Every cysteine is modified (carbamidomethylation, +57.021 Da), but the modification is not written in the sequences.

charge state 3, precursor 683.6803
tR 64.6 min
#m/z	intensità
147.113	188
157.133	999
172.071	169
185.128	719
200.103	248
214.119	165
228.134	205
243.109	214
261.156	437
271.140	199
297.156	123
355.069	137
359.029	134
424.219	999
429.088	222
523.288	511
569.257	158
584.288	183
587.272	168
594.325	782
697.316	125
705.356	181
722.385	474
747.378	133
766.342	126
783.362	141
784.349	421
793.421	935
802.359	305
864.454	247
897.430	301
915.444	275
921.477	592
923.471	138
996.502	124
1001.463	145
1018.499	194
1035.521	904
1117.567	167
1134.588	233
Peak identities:
147.113  y1
261.156  y2
424.219  y3
523.288  y4
594.325  y5
722.385  y6
793.421  y7
864.454  y8
921.477  y9
1035.521  y10
1134.588  y11
185.128  b2
587.272  b6
802.359  b8
915.444  b9
705.356  y6-NH3
1018.499  y10-NH3
1117.567  y11-NH3
569.257  b6-H2O
697.316  b7-H2O
784.349  b8-H2O
897.430  b9-H2O
996.502  b10-H2O
157.133  a2
172.071  internal NG
200.103  internal AQ
214.119  internal VN
243.109  internal NGA
271.140  internal VNG
Leading candidate: ALTDN(deam)AQSLVNGAAQAVYNK [0.85] or ALTDNAQ(deam)SLVNGAAQAVYNK [0.05]
Too few site-determining ions to place the modification firmly.
Elemental formula: C87H141N25O32 | Calculated monoisotopic mass: 2048.0174 Da | Mass error: +0.8 ppm | Share of listed intensity explained: 87% | Bonds covered: 14 of 19 | From protein: C-phycocyanin alpha subunit (cpcA, Q54715) | Location: 43-62 | Species: Synechocystis sp. | Observed mass: 2048.019 Da | Residues whose order the peaks leave open: A1-L2, T3-A6, Q7-S8

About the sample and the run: Biological source: Synechocystis sp. PCC 6803 substr. GT-S. Recorded for this sample: treatment: BS3 chemical cross-linking. Digestion enzyme: trypsin. The mass spectrometer used for acquisition was Q Exactive HF.